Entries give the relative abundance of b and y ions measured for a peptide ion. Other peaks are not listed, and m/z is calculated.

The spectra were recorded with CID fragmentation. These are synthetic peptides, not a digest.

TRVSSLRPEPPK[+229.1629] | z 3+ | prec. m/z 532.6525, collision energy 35
237.168 1 y2^2+
258.156 4 b2
285.694 6 y3^2+
322.690 3 b6^2+
357.224 1 b3
376.276 22 y1
400.741 18 b7^2+
444.257 3 b4
449.267 5 b8^2+
473.328 10 y2
476.793 5 y6^2+
513.788 100 b9^2+
562.315 1 b10^2+
570.381 44 y3
576.851 4 y8^2+
610.841 1 b11^2+
620.367 18 y9^2+
644.373 5 b6
669.901 31 y10^2+
699.424 4 y4
796.477 8 y5
800.474 1 b7

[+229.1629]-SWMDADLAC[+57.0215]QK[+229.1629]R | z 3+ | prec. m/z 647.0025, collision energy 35
317.202 2 b1
410.737 2 y4^2+
446.255 1 y5^2+
503.282 100 b2
595.829 46 y8^2+
634.322 5 b3
718.863 5 y10^2+
749.349 25 b4
811.903 9 y11^2+
820.466 3 y4
882.944 11 b11^2+
891.503 32 y5
935.413 36 b6
1048.497 2 b7
1119.614 2 y7

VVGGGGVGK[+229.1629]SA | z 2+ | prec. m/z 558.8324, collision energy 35
199.144 4 b2
256.166 2 b3
313.187 3 b4
345.721 3 y5^2+
370.208 3 b5
374.232 3 y6^2+
402.742 3 y7^2+
427.230 14 b6
431.253 5 y8^2+
459.764 66 y9^2+
470.793 51 b9^2+
509.298 17 y10^2+
514.309 53 b10^2+
526.298 100 b7
534.345 14 y3
583.320 3 b8
591.366 97 y4
690.435 12 y5
747.456 11 y6
804.478 9 y7
861.499 4 y8
918.521 23 y9

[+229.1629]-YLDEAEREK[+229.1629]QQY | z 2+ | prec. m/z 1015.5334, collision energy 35
393.234 15 b1
506.318 10 b2
540.804 7 y6^2+
605.325 2 y7^2+
621.345 95 b3
640.843 12 y8^2+
705.365 100 y9^2+
750.387 25 b4
762.878 9 y10^2+
795.456 32 y4
796.938 22 b9^2+
819.420 8 y11^2+
821.424 12 b5
860.967 34 b10^2+
924.499 76 y5
950.467 38 b6
1080.600 45 y6
1106.568 10 b7
1209.642 7 y7
1235.611 27 b8
1280.680 27 y8
1409.722 66 y9
1524.749 13 y10
1592.868 5 b9
1637.833 13 y11
1720.927 2 b10

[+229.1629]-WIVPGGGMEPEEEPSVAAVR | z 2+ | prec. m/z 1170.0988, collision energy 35
416.250 24 b1
529.334 44 b2
628.402 57 b3
699.415 24 y7
782.476 2 b5
828.457 11 y8
839.498 2 b6
856.401 6 y17^2+
896.519 2 b7
905.936 2 y18^2+
957.500 8 y9
1027.560 4 b8
1156.602 8 b9
1183.595 30 y11
1312.638 4 y12
1382.698 3 b11
1443.678 2 y13
1500.700 4 y14
1511.740 5 b12
1557.721 4 y15
1614.743 7 y16
1640.783 9 b13
1711.796 100 y17
1810.864 13 y18
1923.936 8 b16

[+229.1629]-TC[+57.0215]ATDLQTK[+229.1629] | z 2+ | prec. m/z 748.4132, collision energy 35
331.218 7 b1
376.276 20 y1
477.323 22 y2
491.249 11 b2
503.293 1 y7^2+
562.286 10 b3
583.308 2 y8^2+
605.382 12 y3
663.333 8 b4
718.466 86 y4
778.360 100 b5
833.493 15 y5
891.444 13 b6
934.541 19 y6
1005.578 16 y7
1019.503 18 b7
1120.551 10 b8
1165.608 22 y8

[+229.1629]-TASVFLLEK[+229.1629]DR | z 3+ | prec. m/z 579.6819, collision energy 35
175.119 14 y1
331.218 4 b1
402.255 3 b2
489.287 6 b3
588.355 13 b4
647.404 3 y3
668.395 4 y9^2+
724.450 7 b9^2+
735.424 21 b5
776.446 5 y4
781.963 100 b10^2+
848.508 11 b6
889.530 4 y5
961.592 3 b7
1002.615 2 y6
1090.635 5 b8
1149.683 1 y7
1406.820 3 y10

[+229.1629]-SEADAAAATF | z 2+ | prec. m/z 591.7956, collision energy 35
267.134 47 y2
338.171 11 y3
409.208 11 y4
480.245 5 y5
551.282 5 y6
774.383 21 b6
845.420 32 b7
916.457 100 b8

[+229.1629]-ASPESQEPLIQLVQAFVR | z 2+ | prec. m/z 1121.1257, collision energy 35
388.239 23 b2
421.256 4 y3
492.293 6 y4
614.335 20 b4
620.352 11 y5
701.367 8 b5
719.420 16 y6
829.425 21 b6
832.504 15 y7
927.510 3 y16^2+
958.468 70 b7
960.562 33 y8
971.026 1 y17^2+
1055.521 5 b8
1073.647 10 y9
1168.605 15 b9
1186.731 4 y10
1281.689 20 b10
1283.783 100 y11
1409.747 13 b11
1412.826 31 y12
1522.831 10 b12
1540.885 10 y13
1621.900 15 b13
1627.917 34 y14
1749.958 5 b14
1756.959 1 y15
1820.996 7 b15
1854.012 41 y16
1941.044 13 y17
1968.064 3 b16

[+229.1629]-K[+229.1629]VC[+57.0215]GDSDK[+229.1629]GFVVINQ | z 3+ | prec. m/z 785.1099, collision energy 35
261.119 5 y2
374.203 3 y3
423.767 2 b3^2+
473.272 2 y4
509.791 21 b5^2+
553.307 3 b6^2+
587.428 3 b1
610.821 30 b7^2+
686.497 3 b2
754.401 3 y12^2+
776.430 2 y7
789.450 2 b8^2+
817.961 3 b9^2+
891.495 24 b10^2+
903.549 2 b4
941.029 56 b11^2+
990.563 100 b12^2+
1018.576 6 b5
1047.105 73 b13^2+
1104.127 24 b14^2+
1133.688 6 y8
1220.635 6 b7
1335.747 5 y10

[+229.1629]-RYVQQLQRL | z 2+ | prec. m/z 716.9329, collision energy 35
288.203 1 y2
386.271 9 b1
416.262 2 y3
452.764 4 b5^2+
509.306 3 b6^2+
529.346 2 y4
549.335 1 b2
573.335 14 b7^2+
648.403 4 b3
651.386 100 b8^2+
657.404 3 y5
776.462 4 b4
785.463 3 y6
884.531 6 y7
904.520 4 b5
1017.604 6 b6
1047.595 23 y8
1145.663 9 b7

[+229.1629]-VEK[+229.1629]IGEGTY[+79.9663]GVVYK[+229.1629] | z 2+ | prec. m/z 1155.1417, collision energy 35
376.276 8 y1
458.281 4 b2
539.339 16 y2
638.407 9 y3
737.476 2 y4
786.907 1 b10^2+
794.497 5 y5
815.539 21 b3
836.442 2 b11^2+
885.976 4 b12^2+
926.505 7 y12^2+
928.623 27 b4
967.507 4 b13^2+
985.645 9 b5
991.026 4 y13^2+
1037.527 5 y6
1114.687 100 b6
1138.575 3 y7
1171.709 3 b7
1195.596 24 y8
1272.756 3 b8
1381.660 19 y10
1494.744 6 y11
1515.786 1 b9
1572.807 1 b10
1671.876 6 b11
1770.944 10 b12
1852.002 2 y12
1934.008 7 b13

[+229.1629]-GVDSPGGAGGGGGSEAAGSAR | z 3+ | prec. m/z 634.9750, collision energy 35
246.156 18 y2
266.646 2 y6^2+
287.192 2 b1
333.188 34 y3
386.260 14 b2
390.210 100 y4
403.194 4 y9^2+
431.704 9 y10^2+
460.215 12 y11^2+
461.247 66 y5
488.726 14 y12^2+
501.287 29 b3
517.237 39 y13^2+
532.284 63 y6
552.755 9 y14^2+
581.266 16 y15^2+
588.319 37 b4
658.303 14 y17^2+
661.326 37 y7
685.372 4 b5
701.819 11 y18^2+
742.393 11 b6
748.358 59 y8
759.332 11 y19^2+
799.415 18 b7
805.380 36 y9
862.401 25 y10
870.452 50 b8
919.423 12 y11
927.473 29 b9
976.444 11 y12
984.495 20 b10
1033.466 16 y13
1041.516 9 b11
1098.538 4 b12
1155.559 5 b13

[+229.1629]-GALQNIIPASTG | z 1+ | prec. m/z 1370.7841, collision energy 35
471.313 5 b3
599.371 12 b4
713.414 45 b5
826.498 72 b6
939.582 100 b7
1036.635 2 b8
1107.672 11 b9
1194.704 7 b10
1295.752 5 b11